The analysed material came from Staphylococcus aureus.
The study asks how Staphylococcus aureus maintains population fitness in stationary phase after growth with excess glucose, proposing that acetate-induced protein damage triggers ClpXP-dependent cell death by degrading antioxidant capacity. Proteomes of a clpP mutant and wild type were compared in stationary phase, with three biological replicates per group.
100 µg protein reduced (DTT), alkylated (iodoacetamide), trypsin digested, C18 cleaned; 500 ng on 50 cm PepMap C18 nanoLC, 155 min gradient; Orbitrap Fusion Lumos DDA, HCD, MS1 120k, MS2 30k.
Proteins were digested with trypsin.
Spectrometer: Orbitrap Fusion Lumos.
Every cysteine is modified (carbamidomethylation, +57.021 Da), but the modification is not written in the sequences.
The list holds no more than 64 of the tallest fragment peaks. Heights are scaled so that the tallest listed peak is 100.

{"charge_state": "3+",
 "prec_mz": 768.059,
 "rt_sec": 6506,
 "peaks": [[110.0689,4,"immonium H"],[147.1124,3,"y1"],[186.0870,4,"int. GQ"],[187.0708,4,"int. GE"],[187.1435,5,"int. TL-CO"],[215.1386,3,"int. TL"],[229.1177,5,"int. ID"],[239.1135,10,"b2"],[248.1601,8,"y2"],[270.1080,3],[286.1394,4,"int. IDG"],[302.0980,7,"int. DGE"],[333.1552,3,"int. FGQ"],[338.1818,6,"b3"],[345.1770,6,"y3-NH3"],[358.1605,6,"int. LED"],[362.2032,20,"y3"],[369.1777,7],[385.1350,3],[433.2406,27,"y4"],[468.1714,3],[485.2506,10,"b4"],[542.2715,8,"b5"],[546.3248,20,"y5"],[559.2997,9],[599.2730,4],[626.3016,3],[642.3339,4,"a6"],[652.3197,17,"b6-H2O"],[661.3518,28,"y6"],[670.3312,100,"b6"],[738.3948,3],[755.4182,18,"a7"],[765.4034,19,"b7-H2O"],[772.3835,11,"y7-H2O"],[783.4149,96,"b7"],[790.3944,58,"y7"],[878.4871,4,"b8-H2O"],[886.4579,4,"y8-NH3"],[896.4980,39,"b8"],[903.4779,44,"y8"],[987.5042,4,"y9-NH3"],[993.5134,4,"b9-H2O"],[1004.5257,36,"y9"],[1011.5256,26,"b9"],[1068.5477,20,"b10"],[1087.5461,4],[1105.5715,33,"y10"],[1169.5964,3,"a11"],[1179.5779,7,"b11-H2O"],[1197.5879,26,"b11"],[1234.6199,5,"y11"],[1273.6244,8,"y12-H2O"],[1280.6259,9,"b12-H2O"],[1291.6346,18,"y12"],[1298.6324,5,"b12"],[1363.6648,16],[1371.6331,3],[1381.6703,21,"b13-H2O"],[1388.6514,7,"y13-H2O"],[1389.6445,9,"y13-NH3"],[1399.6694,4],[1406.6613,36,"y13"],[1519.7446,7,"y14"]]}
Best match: HTVFGQIIDGETTLEDIANTK [very strong, 99%]
Matched intensity: 93%
Cleavages seen: 19 of 20
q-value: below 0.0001
From protein: Putative peptidyl-prolyl cis-trans isomerase (SAV0954, Q99VD4)
Residues whose order the peaks leave open: H1-T2